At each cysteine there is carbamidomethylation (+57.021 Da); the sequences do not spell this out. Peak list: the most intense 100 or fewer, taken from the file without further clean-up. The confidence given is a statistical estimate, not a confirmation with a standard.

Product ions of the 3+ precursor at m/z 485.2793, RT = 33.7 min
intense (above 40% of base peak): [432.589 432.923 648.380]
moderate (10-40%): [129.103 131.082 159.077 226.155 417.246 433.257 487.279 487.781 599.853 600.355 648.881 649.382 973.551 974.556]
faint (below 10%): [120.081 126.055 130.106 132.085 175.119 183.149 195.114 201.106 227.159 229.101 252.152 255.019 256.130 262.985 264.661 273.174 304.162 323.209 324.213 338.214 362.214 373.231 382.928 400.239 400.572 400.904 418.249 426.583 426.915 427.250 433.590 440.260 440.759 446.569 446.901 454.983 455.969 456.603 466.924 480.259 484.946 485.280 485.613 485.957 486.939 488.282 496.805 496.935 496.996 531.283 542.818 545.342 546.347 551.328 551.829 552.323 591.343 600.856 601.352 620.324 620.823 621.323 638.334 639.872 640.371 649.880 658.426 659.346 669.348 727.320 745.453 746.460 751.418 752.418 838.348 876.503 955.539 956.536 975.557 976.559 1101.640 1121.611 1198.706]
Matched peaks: 175.12: y1 +R, 304.16: y2 +E, 417.25: y3 +I, 545.34: y4 +K, 273.17: y4²⁺, 658.43: y5 +L, 745.45: y6 +S, 373.23: y6²⁺, 876.50: y7 +M, 973.55: y8 +P, 487.28: y8²⁺, 1101.64: y9 +K, 551.33: y9²⁺, 1198.71: y10 +P, 599.85: y10²⁺, 400.24: y10³⁺, 648.38: y11²⁺ +P, 432.59: y11³⁺, 159.08: b2 +SA, 256.13: b3 +P, 264.66: y4-NH3²⁺, 955.54: y8-H2O, 542.82: y9-NH3²⁺, 591.34: y10-NH3²⁺, 639.87: y11-NH3²⁺, 131.08: a2, 485.28: precursor³⁺, 195.11: PP internal, 201.11: PM-CO internal, 226.16: PK internal, 229.10: PM internal, 323.21: PPK internal, 638.33: PPKPMS internal, 132.09: a2 M+1, 227.16: PK internal M+1, 324.21: PPK internal M+1, 400.57: y10³⁺ M+1, 400.90: y10³⁺ M+2, 418.25: y3 M+1, 432.92: y11³⁺ M+1, 433.26: y11³⁺ M+2, 433.59: y11³⁺ M+3, 485.61: precursor³⁺ M+1, 487.78: y8²⁺ M+1, 488.28: y8²⁺ M+2, 546.35: y4 M+1, 551.83: y9²⁺ M+1, 600.36: y10²⁺ M+1, 600.86: y10²⁺ M+2, 601.35: y10²⁺ M+3, 648.88: y11²⁺ M+1, 649.38: y11²⁺ M+2, 649.88: y11²⁺ M+3, 746.46: y6 M+1, 974.56: y8 M+1, 975.56: y8 M+2, 976.56: y8 M+3
Peptide call: SAPPKPMSLKIER [almost certain, 99%]
PTMs: none | Precursor error: +2.6 ppm | Explained intensity: 85% | Bond coverage: 11 of 12 | Protein: T-complex protein 10A homolog 1 (TCP10L, Q8TDR4) | Organism: Homo sapiens | Stretches of unproven order: S1-A2

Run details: Derived from Homo sapiens. These are HCD spectra.